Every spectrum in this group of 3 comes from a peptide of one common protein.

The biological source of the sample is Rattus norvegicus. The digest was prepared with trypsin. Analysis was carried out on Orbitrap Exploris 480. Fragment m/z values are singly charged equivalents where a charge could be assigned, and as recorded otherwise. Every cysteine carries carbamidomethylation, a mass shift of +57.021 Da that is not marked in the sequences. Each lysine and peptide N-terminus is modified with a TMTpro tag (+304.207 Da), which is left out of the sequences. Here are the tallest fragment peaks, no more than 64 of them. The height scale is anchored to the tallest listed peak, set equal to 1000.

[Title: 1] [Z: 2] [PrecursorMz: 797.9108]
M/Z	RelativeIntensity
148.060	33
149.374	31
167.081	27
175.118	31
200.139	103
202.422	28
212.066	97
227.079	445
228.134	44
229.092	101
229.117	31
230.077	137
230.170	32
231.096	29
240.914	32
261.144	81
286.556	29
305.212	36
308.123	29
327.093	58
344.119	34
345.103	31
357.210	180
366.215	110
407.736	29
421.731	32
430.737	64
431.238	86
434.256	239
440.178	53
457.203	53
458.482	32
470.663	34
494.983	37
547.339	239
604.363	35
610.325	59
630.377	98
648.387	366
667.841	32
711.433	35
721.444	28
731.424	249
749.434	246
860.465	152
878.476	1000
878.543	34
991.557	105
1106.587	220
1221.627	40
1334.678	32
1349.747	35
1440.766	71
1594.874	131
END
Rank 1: ELTTEIDNNIE
Match confidence: 0.99
Interpreted peaks:
mz,ion
148.060,y1+
261.144,y2+
434.256,b1+
547.339,b2+
648.387,b3+
749.434,b4+
878.476,b5+
991.557,b6+
1106.587,b7+
1334.678,b9+
630.377,b3-H2O+
731.424,b4-H2O+
860.465,b5-H2O+
721.444,a4+
200.139,internal NI-CO
228.134,internal NI
229.092,internal NN
229.117,internal ID
230.077,internal DN
231.096,internal TE
344.119,internal DNN
457.203,internal IDNN
305.212,tag ion

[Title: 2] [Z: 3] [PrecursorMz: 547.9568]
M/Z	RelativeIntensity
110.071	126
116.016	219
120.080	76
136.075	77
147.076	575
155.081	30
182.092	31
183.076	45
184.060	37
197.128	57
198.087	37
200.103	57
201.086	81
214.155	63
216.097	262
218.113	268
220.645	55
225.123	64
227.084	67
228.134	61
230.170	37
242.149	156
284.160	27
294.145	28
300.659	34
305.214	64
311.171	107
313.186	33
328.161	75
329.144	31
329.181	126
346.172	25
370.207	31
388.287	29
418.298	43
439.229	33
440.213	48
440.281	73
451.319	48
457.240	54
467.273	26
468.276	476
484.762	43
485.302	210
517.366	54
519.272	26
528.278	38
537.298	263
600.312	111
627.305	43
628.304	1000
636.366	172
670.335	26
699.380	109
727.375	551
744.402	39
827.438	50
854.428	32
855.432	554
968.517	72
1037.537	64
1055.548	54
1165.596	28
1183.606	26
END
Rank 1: YCVQLSQIQAQ
Match confidence: 0.99
Interpreted peaks:
mz,ion
147.076,y1+
218.113,y2+
346.172,y3+
468.276,b1+
628.304,b2+
727.375,b3+
855.432,b4+
968.517,b5+
1055.548,b6+
1183.606,b7+
200.103,y2-H2O+
201.086,y2-NH3+
328.161,y3-H2O+
329.144,y3-NH3+
1037.537,b6-H2O+
1165.596,b7-H2O+
440.281,a1+
600.312,a2+
699.380,a3+
827.438,a4+
198.087,internal SQ-H2O
214.155,internal QL-CO
216.097,internal SQ
228.134,internal VQ
242.149,internal QL
311.171,internal QLS-H2O
313.186,internal IQA
329.181,internal QLS
370.207,internal QIQ
457.240,internal QLSQ
136.075,Imm-Y
305.214,tag ion

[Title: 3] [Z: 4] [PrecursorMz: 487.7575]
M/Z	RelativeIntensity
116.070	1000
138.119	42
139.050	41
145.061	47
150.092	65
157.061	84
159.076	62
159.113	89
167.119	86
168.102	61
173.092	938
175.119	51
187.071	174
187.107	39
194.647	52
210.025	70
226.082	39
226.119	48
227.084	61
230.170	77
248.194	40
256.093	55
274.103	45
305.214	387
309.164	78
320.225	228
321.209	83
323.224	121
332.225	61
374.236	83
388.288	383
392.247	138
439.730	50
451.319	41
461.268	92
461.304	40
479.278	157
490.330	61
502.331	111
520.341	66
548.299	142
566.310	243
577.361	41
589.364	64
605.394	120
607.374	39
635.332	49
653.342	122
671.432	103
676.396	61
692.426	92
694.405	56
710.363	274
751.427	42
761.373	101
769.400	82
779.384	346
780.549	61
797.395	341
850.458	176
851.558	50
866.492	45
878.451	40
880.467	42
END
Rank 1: SSSSGSVGESSSKGP
Match confidence: 0.99
Interpreted peaks:
mz,ion
116.070,y1+
173.092,y2+
605.394,y3+
692.426,y4+
866.492,y6+
392.247,b1+
479.278,b2+
566.310,b3+
653.342,b4+
710.363,b5+
797.395,b6+
461.268,b2-H2O+
548.299,b3-H2O+
635.332,b4-H2O+
779.384,b6-H2O+
878.451,b7-H2O+
769.400,a6+
145.061,internal SG
159.076,internal GE-CO
159.113,internal SV-CO
187.071,internal GE
187.107,internal SV
256.093,internal GES-H2O
274.103,internal GES
490.330,internal KG
502.331,internal SK-H2O
520.341,internal SK
577.361,internal SKG
589.364,internal SSK-H2O
607.374,internal SSK
694.405,internal SSSK
305.214,tag ion

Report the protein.
Keratin, type I cytoskeletal 10 (KRT10, P13645, Homo sapiens).

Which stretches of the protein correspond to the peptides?
ELTTEIDNNIE (346-356), YCVQLSQIQAQ (400-410), SSSSGSVGESSSKGP (568-582).

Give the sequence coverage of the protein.
Covered: 37 of 584 residues = 6%.